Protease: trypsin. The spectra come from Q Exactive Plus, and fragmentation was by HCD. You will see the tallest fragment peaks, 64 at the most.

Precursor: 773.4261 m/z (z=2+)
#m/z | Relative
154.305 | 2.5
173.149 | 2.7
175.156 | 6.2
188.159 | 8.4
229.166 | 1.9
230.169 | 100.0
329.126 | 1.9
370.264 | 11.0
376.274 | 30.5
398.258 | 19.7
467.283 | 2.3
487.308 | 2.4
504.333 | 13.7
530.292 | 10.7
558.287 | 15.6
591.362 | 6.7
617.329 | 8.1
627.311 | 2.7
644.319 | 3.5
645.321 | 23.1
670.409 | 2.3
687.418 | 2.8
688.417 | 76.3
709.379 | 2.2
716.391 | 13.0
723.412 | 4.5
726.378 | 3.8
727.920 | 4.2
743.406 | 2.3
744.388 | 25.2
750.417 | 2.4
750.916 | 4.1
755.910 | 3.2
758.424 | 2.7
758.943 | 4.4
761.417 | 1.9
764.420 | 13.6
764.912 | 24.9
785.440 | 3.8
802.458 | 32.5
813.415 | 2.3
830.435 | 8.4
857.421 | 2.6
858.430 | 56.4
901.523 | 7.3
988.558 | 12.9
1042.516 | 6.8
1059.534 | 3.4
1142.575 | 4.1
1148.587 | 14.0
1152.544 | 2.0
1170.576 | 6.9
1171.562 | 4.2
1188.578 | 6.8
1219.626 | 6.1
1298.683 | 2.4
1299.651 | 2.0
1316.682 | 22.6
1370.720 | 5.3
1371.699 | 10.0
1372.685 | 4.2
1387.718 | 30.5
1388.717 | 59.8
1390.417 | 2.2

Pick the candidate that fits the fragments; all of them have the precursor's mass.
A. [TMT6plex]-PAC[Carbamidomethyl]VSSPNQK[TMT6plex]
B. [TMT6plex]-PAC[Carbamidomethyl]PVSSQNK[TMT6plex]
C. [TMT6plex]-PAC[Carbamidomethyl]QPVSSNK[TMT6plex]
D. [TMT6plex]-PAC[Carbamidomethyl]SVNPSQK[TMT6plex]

Chosen: D ([TMT6plex]-PAC[Carbamidomethyl]SVNPSQK[TMT6plex]). b and y ion matches: 11 for A, 7 for B, 7 for C and 16 for D.

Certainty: confident, 99%
Peak identities:
mz,ion
230.169,tag ion
370.264,a2
376.274,y1
398.258,b2
487.308,y2-NH3
504.333,y2
530.292,a3
558.287,b3
591.362,y3
617.329,a4
627.311,b4-H2O
645.321,b4
670.409,y4-H2O
688.417,y4
716.391,a5
726.378,b5-H2O
744.388,b5
764.420,parent-H2O++
764.912,parent-NH3++
802.458,y5
830.435,a6
858.430,b6
901.523,y6
988.558,y7
1042.516,b8
1142.575,a9
1148.587,y8
1170.576,b9
1219.626,y9